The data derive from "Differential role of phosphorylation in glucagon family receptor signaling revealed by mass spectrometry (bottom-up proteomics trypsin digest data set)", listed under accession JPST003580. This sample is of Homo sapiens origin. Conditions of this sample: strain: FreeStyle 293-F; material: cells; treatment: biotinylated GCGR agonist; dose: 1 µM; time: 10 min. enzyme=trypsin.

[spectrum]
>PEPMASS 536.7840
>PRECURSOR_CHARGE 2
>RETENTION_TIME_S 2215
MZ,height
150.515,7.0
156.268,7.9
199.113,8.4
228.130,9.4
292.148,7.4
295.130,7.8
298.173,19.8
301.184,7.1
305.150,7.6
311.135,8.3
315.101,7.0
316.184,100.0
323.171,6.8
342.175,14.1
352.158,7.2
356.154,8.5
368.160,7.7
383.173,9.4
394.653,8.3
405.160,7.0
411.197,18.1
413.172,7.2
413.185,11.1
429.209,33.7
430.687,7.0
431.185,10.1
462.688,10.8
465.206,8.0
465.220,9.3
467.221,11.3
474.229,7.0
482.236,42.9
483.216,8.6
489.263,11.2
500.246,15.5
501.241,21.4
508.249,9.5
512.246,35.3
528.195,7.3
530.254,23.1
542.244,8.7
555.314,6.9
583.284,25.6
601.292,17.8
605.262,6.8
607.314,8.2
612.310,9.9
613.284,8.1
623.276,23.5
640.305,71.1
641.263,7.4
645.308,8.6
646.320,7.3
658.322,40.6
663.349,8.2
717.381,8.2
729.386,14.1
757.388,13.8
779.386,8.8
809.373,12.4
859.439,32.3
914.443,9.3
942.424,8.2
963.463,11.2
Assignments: 228.130 b(2); 298.173 y(3)-H2O; 316.184 y(3); 342.175 b(3); 411.197 b(4)-H2O; 429.209 b(4); 482.236 b(5)-H2O; 483.216 b(5)-NH3; 500.246 b(5); 555.314 y(6)-H2O; 583.284 b(6)-H2O; 601.292 b(6); 640.305 b(7)-H2O; 658.322 b(7); 729.386 a(8); 757.388 b(8)
Rank 1: (cam)-AVNSATGVPTV
Conf.: 0.75
Also possible: something else [0.25]
Precursor neutral mass: 1071.553 Da